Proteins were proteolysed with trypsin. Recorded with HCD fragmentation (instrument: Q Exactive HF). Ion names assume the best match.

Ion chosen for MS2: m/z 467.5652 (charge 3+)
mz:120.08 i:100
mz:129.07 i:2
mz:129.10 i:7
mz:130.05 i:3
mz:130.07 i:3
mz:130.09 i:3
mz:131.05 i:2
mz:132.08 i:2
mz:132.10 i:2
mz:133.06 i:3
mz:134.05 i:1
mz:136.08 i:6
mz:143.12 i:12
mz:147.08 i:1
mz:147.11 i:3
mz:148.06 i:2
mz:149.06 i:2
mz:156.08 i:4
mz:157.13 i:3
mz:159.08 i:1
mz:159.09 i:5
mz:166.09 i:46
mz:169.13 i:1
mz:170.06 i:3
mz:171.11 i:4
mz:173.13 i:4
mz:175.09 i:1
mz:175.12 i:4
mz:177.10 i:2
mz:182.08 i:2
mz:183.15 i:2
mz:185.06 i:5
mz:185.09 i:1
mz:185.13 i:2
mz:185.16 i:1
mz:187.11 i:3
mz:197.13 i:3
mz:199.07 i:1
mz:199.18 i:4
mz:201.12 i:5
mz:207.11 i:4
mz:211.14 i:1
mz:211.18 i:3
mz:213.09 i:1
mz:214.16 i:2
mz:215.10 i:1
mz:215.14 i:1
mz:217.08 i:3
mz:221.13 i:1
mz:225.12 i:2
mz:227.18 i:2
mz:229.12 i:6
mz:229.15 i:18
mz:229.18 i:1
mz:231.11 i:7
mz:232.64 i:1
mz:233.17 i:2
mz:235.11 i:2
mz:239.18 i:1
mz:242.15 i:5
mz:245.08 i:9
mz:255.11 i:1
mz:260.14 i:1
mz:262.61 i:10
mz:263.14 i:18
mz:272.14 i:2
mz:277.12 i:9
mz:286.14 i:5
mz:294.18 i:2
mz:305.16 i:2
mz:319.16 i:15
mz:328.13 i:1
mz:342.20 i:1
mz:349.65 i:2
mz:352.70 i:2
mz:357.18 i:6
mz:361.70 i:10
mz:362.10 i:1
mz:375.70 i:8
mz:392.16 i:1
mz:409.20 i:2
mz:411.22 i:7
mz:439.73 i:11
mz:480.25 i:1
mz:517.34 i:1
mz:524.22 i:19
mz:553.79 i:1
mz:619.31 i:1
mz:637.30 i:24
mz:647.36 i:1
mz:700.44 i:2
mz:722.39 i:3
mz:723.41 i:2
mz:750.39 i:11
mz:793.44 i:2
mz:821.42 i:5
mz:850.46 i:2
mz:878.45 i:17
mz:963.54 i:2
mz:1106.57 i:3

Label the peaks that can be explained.
y1 +F at 166.09, b2 +DR at 272.14, b3 +H at 409.20, b4 +D at 524.22, b4^2+ at 262.61, b5 +L at 637.30, b5^2+ at 319.16, b6 +I at 750.39, b6^2+ at 375.70, b7 +A at 821.42, b7^2+ at 411.22, b8 +G at 878.45, b8^2+ at 439.73, b10^2+ +ID at 553.79, y2-H2O at 277.12, b2-NH3 at 255.11, a6 at 722.39, a7 at 793.44, internal AG at 129.07, internal GI-CO at 143.12, internal IA-CO at 157.13, internal GI at 171.11, internal IA at 185.13, internal LI-CO at 199.18, internal DL-CO at 201.12, internal DE-CO at 217.08, internal LI at 227.18, internal DL at 229.12, internal IAG at 242.15, internal DE at 245.08, internal GID at 286.14, internal DLI at 342.20, internal AGID at 357.18, imm(F) at 120.08

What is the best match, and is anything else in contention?
DRHDLIAGIDEF (firm)

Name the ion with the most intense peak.
m/z 120.08 is identified as imm(F), representing the immonium ion of phenylalanine.